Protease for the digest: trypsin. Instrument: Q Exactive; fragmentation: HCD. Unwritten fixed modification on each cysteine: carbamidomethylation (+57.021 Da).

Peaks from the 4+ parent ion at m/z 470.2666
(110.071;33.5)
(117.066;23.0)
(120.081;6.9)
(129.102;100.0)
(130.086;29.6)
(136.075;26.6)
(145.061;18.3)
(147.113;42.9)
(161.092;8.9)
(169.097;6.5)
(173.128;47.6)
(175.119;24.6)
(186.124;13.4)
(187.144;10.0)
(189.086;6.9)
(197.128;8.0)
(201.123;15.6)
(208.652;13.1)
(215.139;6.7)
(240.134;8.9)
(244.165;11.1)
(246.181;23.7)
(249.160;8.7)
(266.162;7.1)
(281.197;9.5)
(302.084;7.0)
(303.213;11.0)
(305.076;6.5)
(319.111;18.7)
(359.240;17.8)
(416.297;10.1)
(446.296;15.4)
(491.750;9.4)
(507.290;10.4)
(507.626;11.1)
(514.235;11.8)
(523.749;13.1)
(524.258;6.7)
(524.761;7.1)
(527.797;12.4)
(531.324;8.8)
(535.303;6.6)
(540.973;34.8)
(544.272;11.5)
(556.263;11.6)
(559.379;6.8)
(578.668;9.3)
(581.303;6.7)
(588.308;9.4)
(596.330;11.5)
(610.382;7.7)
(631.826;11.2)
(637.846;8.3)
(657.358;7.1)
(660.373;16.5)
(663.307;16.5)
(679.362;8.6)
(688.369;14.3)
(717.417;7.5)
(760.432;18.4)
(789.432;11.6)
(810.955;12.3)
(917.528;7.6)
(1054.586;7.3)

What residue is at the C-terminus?
K = lysine.

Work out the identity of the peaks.
147.113 (y(1) +K); 246.181 (y(2) +V); 446.296 (y(4) +SI); 559.379 (y(5) +I); 789.432 (y(7) +DD); 917.528 (y(8) +K); 1054.586 (y(9) +H); 527.797 (y(9)(2+)); 596.330 (y(10)(2+) +H); 660.373 (y(11)(2+) +K); 760.432 (y(13)(2+) +SL); 507.290 (y(13)(3+)); 810.955 (y(14)(2+) +T); 540.973 (y(14)(3+)); 578.668 (y(15)(3+) +L); 145.061 (b(2) +GS); 129.102 (y(1)-H2O); 130.086 (y(1)-NH3); 215.139 (y(4)-NH3(2+)); 240.134 (b(3)-H2O); 117.066 (a(2)); 110.071 (imm H); 507.626 (y(13)(3+) isotope)

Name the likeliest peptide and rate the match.
GSLTSLKHHKDDISIVK [0.99]

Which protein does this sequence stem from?
Translation initiation factor IF-2, mitochondrial (MTIF2, P46199), residues 671 to 687.

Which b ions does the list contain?
b2.

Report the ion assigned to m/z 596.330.
What appears at m/z 596.330 is y(10)(2+), namely the last 10 residues (HHKDDISIVK), charge 2+.

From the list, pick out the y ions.
y1, y2, y4, y5, y7, y8, y9, y10, y11, y13, y14 and y15.